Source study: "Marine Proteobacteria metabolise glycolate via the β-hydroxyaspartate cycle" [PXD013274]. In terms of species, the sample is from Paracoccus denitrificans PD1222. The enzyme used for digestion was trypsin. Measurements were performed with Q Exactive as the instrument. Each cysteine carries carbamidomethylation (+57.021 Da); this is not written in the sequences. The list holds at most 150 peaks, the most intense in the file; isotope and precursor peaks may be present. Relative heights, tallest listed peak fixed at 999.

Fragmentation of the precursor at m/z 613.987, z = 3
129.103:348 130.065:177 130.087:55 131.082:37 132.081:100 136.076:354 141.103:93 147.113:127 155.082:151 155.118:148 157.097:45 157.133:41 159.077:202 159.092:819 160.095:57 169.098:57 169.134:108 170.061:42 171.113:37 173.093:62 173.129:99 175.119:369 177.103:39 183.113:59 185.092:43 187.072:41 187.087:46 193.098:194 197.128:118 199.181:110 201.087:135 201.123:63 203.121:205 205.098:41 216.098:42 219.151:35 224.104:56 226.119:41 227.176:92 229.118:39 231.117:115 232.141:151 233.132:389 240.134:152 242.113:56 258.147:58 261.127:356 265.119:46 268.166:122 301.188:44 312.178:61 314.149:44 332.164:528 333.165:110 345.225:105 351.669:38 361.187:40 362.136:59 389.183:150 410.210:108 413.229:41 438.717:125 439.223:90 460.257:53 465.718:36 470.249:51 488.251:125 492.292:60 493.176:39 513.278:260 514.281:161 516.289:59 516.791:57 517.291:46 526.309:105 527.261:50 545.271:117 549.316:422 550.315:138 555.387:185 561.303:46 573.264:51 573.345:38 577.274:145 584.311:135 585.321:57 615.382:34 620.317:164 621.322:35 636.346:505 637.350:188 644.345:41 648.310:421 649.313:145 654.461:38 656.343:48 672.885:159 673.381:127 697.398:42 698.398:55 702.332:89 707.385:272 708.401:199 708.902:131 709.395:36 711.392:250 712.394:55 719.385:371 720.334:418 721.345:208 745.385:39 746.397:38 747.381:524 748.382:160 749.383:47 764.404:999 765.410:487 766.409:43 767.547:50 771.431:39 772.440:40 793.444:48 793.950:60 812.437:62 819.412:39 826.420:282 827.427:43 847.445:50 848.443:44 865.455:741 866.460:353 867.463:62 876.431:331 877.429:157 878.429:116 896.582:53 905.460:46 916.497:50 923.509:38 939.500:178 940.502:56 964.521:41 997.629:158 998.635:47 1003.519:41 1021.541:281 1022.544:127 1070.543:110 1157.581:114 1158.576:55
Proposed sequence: M[+15.9949]IAPGSFVGVTGASGFIGR
Estimated confidence: 99%
Alternatives: none found
Elemental formula: C82H130N22O24S
Calculated mass: 1838.9349 Da
Matched intensity: 54%
Bonds covered: 15 of 18
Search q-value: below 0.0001
Protein's organism: Paracoccus denitrificans
Observed mass: 1838.939 Da
Marked peaks:
- 175.119: y1 +R
- 232.141: y2 +G
- 345.225: y3 +I
- 492.292: y4 +F
- 549.316: y5 +G
- 636.346: y6 +S
- 707.385: y7 +A
- 764.404: y8 +G
- 865.455: y9 +T
- 964.521: y10 +V
- 1021.541: y11 +G
- 261.127: b2 +M[+15.9949]I
- 332.164: b3 +A
- 573.264: b6 +PGS
- 720.334: b7 +F
- 819.412: b8 +V
- 876.431: b9 +G
- 746.397: y8-H2O
- 747.381: y8-NH3
- 847.445: y9-H2O
- 197.128: b2-CH4SO
- 268.166: b3-CH4SO
- 314.149: b3-H2O
- 656.343: b7-CH4SO
- 702.332: b7-H2O
- 233.132: a2
- 129.103: internal VG-CO
- 131.082: internal TG-CO
- 141.103: internal AP-CO
- 155.082: internal PG
- 157.097: internal VG
- 159.077: internal TG
- 169.098: internal AP
- 171.113: internal IG
- 173.129: internal VT-CO
- 177.103: internal GF-CO
- 183.113: internal VT-H2O
- 201.123: internal VT
- 205.098: internal GF
- 216.098: internal GAS
- 224.104: internal PGS-H2O
- 226.119: internal APG
- 240.134: internal GVT-H2O
- 242.113: internal PGS
- 258.147: internal GVT
- 389.183: internal PGSF
- 488.251: internal PGSFV
- 545.271: internal PGSFVG
- 333.165: b3 iso1
- 550.315: y5 iso1
- 637.350: y6 iso1
- 748.382: y8-NH3 iso1
- 749.383: y8-NH3 iso2
- 765.410: y8 iso1
- 766.409: y8 iso2
- 848.443: y9-H2O iso1
- 866.460: y9 iso1
- 867.463: y9 iso2
- 877.429: b9 iso1
- 878.429: b9 iso2
- 1022.544: y11 iso1